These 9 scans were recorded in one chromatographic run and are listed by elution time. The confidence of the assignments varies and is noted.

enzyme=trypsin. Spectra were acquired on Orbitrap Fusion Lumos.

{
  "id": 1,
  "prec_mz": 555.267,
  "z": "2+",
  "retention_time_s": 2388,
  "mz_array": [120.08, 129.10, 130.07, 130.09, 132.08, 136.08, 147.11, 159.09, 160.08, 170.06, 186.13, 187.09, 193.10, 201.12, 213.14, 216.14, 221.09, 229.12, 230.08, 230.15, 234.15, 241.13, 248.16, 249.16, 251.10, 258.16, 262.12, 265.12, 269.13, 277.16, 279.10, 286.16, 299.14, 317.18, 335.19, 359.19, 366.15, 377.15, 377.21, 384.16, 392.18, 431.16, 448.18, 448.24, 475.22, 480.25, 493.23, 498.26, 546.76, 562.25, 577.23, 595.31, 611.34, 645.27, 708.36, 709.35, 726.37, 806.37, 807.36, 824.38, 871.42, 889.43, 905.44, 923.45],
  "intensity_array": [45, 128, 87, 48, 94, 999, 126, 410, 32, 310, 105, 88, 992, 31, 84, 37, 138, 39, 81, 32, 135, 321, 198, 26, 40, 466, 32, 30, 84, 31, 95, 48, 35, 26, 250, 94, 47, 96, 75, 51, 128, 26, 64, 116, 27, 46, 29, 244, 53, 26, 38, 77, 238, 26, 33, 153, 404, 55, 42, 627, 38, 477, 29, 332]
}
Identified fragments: no assignments
Assignment: no peptide assigned

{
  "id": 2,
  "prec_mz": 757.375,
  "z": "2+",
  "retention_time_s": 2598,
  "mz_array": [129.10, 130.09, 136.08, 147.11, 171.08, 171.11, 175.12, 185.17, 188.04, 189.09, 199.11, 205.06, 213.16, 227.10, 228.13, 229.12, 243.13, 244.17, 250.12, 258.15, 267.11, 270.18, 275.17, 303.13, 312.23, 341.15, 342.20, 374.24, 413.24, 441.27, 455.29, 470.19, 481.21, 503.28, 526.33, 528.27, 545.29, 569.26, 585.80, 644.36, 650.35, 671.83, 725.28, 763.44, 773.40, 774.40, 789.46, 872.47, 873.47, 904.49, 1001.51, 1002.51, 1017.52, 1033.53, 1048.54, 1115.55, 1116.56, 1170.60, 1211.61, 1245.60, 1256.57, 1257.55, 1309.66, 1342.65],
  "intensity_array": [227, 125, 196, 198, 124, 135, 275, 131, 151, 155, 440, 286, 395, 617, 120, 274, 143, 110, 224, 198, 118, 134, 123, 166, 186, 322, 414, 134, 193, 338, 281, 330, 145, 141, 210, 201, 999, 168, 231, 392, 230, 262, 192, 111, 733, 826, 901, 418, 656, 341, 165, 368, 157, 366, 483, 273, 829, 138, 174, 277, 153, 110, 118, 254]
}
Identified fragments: y1-H2O 129.10, y1-NH3 130.09, imm. Y 136.08, y1 147.11, b2-H2O 171.08, b2 189.09, y2-NH3 258.15, y2 275.17, b3 303.13, y3 374.24, y4 503.28, y5 650.35, y6 763.44, y9 1048.54, y10 1211.61
Assignment: STNYGNNLFEVQK
Confidence in the match: 90%
Elemental formula: C66H100N18O23
Monoisotopic mass: 1512.7209 Da
Cleavages seen: 9 of 12

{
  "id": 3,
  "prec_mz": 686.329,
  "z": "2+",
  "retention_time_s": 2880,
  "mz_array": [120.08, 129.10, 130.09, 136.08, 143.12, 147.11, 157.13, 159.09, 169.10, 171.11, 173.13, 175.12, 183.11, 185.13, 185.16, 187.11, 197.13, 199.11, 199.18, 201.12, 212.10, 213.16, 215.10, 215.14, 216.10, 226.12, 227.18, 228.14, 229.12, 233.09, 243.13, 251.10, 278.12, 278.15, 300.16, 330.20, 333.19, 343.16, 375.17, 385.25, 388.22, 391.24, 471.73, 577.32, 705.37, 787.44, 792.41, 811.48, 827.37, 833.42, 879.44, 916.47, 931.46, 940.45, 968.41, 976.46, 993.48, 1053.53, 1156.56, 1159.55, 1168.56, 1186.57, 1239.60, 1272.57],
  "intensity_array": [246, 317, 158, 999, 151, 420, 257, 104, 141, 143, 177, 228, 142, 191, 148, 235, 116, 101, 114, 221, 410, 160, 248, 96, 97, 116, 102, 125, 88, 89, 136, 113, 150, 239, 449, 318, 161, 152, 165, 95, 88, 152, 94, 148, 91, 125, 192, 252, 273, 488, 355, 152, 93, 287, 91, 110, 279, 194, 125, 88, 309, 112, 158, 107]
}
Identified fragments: y1-H2O 129.10, y1-NH3 130.09, imm. Y 136.08, y1 147.11, imm. W 159.09, a2 187.11, b2 215.10, y2 278.15, y3 391.24, y4 577.32, y5 705.37, y6 792.41, y7 879.44, y8-NH3 976.46, y8 993.48, y9 1156.56
Assignment: VDYNSSQWLMK selected as M+1
Confidence in the match: 99%
Elemental formula: C61H91N15O19S
Monoisotopic mass: 1369.6336 Da
Cleavages seen: 9 of 10

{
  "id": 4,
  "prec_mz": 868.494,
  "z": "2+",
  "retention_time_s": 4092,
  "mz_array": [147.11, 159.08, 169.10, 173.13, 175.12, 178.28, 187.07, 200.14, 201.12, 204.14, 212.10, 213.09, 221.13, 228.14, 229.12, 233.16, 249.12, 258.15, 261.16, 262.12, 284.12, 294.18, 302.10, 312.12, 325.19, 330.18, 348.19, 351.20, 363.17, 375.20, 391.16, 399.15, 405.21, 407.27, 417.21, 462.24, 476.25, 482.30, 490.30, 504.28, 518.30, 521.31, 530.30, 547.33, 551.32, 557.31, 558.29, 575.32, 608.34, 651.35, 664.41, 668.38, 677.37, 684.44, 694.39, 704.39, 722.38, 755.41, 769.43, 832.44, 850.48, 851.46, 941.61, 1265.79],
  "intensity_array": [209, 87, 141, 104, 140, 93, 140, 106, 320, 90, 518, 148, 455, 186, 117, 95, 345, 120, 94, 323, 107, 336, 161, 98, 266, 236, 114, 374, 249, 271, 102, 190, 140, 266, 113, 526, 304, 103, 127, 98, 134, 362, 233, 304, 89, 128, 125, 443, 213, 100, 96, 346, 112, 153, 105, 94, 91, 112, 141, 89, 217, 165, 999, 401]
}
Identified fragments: y1 147.11, a2 159.08, b2 187.07, b3 302.10, b4 399.15, y9 941.61, y12 1265.79
Assignment: DADPAPNIPLTGLSILK selected as M+1
Confidence in the match: 60%

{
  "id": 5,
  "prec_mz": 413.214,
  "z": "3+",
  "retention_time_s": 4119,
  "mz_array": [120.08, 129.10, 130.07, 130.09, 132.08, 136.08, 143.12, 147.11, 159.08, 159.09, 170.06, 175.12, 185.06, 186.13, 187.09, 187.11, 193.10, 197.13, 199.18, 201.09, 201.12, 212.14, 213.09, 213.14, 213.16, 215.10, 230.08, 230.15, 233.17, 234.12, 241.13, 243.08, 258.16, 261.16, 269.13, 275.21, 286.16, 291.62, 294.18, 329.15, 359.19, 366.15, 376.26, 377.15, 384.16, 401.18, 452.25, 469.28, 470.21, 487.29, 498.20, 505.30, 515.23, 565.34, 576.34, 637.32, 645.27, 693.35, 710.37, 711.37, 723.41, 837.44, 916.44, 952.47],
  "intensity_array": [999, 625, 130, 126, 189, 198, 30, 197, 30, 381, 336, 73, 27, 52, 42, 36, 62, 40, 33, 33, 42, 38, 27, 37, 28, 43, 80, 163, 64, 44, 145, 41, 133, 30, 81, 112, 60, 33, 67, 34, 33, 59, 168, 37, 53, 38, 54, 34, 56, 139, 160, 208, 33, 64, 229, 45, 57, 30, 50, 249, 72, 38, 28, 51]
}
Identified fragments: no assignments
Assignment: unassigned

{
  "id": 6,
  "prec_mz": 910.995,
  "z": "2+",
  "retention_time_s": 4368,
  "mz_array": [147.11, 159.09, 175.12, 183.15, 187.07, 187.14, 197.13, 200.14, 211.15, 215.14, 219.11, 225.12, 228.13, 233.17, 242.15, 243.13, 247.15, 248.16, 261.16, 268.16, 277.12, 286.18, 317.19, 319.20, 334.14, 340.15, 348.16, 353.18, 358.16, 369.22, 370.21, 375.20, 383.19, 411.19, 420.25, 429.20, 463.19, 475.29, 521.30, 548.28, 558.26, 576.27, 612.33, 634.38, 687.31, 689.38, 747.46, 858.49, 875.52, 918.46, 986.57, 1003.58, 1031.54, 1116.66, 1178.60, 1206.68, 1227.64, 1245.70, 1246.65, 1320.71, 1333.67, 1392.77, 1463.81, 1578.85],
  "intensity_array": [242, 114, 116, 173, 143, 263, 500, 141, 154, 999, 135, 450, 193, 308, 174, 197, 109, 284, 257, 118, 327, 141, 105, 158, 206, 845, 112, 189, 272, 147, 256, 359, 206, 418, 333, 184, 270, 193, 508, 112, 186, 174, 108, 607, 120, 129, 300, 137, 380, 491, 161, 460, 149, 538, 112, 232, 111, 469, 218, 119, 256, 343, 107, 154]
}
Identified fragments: no assignments
Assignment: none found

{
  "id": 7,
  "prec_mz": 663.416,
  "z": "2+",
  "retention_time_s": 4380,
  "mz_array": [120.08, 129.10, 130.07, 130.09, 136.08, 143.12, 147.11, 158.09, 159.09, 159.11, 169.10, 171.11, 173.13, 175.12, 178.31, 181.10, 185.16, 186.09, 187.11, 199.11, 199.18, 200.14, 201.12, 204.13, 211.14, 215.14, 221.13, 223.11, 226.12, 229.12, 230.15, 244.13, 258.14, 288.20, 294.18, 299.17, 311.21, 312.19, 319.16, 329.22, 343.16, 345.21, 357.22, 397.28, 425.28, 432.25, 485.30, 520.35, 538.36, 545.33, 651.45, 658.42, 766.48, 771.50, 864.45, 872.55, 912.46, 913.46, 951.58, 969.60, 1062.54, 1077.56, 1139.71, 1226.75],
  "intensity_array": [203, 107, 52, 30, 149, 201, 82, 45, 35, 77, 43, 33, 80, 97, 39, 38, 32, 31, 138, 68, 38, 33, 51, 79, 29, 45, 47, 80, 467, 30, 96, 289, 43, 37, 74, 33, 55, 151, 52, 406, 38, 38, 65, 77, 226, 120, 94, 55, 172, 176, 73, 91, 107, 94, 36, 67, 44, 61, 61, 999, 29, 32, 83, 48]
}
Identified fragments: no assignments
Assignment: not identified

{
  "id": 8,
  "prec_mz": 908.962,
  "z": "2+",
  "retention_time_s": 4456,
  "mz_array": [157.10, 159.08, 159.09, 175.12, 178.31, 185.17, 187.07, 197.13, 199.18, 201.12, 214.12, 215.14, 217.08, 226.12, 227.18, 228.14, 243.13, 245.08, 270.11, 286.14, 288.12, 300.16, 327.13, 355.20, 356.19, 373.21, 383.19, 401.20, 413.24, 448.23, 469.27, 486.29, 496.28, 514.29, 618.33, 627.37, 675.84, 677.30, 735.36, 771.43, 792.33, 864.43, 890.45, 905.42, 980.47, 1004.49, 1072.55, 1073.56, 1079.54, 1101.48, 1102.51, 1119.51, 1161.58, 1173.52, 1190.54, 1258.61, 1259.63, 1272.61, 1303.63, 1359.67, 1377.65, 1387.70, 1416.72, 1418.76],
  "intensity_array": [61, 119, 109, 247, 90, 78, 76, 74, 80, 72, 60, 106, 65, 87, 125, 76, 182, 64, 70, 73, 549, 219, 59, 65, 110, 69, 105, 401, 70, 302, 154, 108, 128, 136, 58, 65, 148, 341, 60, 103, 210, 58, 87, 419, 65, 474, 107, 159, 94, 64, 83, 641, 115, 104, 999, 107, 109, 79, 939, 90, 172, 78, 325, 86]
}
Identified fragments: no assignments
Assignment: unknown

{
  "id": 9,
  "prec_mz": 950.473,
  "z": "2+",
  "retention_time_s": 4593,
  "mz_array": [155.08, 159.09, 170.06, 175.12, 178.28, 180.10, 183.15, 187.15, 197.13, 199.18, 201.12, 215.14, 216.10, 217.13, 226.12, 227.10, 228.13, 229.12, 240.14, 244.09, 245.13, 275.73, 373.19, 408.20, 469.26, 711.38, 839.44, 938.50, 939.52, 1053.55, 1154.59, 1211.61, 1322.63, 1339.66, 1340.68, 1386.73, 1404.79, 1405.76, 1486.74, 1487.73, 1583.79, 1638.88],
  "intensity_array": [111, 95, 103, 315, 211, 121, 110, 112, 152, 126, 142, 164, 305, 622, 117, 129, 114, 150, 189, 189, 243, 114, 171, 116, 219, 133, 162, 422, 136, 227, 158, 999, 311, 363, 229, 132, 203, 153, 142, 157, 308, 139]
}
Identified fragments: imm. W 159.09, y1 175.12, internal PF-CO 217.13, internal EP 227.10, internal VQ 228.13, internal PF 245.13, internal PFQ 373.19, y3 469.26, y5 711.38, y6 839.44, y7 938.50, y8 1053.55, y9 1154.59, y10 1211.61, y11-NH3 1322.63, y11 1339.66, y12 1486.74, y12 13C 1487.73, y13 1583.79
Assignment: WEPFQGTDVQLEFFR selected as M+1
Confidence in the match: 90%
Elemental formula: C90H123N21O25
Monoisotopic mass: 1897.8999 Da
Cleavages seen: 11 of 14